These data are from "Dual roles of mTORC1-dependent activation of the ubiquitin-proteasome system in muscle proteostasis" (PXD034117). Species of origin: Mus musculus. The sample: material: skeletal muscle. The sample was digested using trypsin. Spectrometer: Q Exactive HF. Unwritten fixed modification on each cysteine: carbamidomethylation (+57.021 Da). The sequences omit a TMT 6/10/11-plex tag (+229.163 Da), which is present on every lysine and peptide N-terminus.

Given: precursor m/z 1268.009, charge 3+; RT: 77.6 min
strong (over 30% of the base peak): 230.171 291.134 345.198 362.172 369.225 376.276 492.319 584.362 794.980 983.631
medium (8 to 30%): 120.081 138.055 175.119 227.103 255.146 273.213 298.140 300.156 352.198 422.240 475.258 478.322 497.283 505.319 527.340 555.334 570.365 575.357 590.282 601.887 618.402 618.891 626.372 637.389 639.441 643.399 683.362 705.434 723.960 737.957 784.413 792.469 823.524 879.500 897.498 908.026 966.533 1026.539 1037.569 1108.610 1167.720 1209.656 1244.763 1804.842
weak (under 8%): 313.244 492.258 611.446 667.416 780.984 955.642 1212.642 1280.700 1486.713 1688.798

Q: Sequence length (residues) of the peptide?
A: Its length is 30 residues.

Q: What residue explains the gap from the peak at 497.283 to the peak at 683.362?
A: The distance between the peaks is 186.079, which fits the residue mass of tryptophan (W), 186.079.

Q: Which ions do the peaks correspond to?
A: 175.119: y1 | 369.225: y3 | 497.283: y4 | 683.362: y5 | 784.413: y6 | 897.498: y7 | 1026.539: y8 | 1212.642: y10 | 1486.713: y12 | 1688.798: y14 | 345.198: b1 | 555.334: b3 | 626.372: b4 | 983.631: b5 | 492.319: b5++ | 1167.720: b7 | 584.362: b7++ | 737.957: b10++ | 794.980: b11++ | 908.026: b13++ | 255.146: y2-NH3 | 352.198: y3-NH3 | 575.357: b7-H2O++ | 527.340: a3 | 955.642: a5 | 227.103: internal PE | 298.140: internal PEA | 300.156: internal AID | 422.240: internal PPIN | 639.441: internal PIAK | 823.524: internal PIAKPS | 230.171: intact tag

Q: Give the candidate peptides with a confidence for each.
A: DPIAKPSPPINPEAIDTTCNSVELTWQPPR
P(correct): 99%
Lower-ranked matches: none